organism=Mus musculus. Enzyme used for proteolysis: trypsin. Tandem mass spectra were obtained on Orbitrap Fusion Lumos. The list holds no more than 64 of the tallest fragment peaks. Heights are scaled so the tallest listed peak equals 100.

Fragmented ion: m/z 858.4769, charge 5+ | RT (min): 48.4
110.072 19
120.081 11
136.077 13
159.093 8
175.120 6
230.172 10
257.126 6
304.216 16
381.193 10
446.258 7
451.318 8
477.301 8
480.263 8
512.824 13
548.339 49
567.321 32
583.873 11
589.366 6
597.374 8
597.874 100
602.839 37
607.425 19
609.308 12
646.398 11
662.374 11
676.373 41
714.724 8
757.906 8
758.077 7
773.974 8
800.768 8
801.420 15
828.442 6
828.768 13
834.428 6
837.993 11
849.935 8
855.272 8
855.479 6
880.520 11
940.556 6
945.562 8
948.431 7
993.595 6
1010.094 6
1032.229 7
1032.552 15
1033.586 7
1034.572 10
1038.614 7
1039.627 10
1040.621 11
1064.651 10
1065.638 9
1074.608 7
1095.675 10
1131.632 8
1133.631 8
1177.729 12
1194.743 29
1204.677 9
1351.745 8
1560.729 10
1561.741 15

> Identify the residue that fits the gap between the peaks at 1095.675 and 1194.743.
The residue mass of valine (V) is 99.068, which matches the gap of 99.068.

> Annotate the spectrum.
imm(H) = 110.07 | imm(W) = 159.09 | y1 = 175.12 | int QQ = 257.13 | y2 2+ = 304.22 | int PPW = 381.19 | b3 2+ = 477.30 | int VPPW = 480.26 | b4 2+ = 512.82 | b5 2+ = 548.34 | y8 2+ = 589.37 | b6 2+ = 597.87 | y2 = 607.43 | int PPWVE = 609.31 | b7 2+ = 646.40 | b13 3+ = 676.37 | b14 3+ = 714.72 | y11 2+ = 773.97 | b16 3+ = 800.77 | b17 3+ = 834.43 | y12 2+ = 837.99 | y5 = 880.52 | y6 = 993.60 | y24 3+ = 1032.23 | y7 = 1064.65 | b5 = 1095.68 | y17 2+ = 1131.63 | y8 = 1177.73 | b6 = 1194.74

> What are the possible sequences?
[+304.2071]-K[+304.2071]SEAAVPPWVESHDEETIQQQILALSADK[+304.2071]R
Confidence in the match: 99%

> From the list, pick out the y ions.
y1, y2, y5, y6, y7, y8, y11, y12, y17 and y24.

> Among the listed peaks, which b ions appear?
b3, b4, b5, b6, b7, b13, b14, b16 and b17.

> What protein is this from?
Synapse-associated protein 1 (Syap1, Q9D5V6), residues 133 to 162.

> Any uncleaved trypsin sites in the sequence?
2 altogether: after K1 and K29.